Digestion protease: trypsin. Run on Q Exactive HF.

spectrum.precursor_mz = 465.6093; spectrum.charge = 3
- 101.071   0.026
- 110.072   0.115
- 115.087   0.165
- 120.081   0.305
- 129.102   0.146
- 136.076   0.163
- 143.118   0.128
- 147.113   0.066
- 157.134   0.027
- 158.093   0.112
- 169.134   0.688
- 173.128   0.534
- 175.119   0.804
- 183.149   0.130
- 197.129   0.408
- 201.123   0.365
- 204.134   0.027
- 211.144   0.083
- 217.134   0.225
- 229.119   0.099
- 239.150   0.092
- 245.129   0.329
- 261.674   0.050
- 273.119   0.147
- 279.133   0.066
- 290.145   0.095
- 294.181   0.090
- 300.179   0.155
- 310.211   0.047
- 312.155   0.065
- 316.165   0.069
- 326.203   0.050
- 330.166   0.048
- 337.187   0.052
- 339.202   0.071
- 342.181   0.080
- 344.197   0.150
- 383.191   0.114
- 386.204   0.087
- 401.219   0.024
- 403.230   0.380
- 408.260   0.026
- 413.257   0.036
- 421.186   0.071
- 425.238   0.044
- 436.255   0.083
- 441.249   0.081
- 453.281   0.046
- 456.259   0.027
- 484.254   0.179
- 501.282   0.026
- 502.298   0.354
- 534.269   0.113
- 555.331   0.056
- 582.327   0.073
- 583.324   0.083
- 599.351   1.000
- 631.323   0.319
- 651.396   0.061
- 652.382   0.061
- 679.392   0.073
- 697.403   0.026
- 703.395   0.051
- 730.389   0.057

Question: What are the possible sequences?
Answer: QKPVPFVPVLDR
Confidence: 0.99

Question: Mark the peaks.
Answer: y1 +R at 175.119, y2 +D at 290.145, y3 +L at 403.230, y4 +V at 502.298, y5 +P at 599.351, y5^2 at 300.179, b4 at 453.281, b6 +PF at 697.403, y1-NH3 at 158.093, y2-NH3 at 273.119, y3-NH3 at 386.204, y5-NH3 at 582.327, b2-H2O at 239.150, b2-H2O^2 at 120.081, b3-NH3 at 337.187, b4-NH3 at 436.255, b6-H2O at 679.392, a1 at 101.071, int(PVP) at 294.181, int(PVL) at 310.211, int(VPF) at 344.197, int(PVLD) at 425.238, int(PVPF) at 441.249

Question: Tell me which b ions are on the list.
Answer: b4 and b6.

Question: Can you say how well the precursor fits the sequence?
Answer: theoretical_mz=465.6100; error=-1.5 ppm.

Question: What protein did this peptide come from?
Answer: Fatty acid synthase subunit beta (FAS1, P07149), residues 1012 to 1023.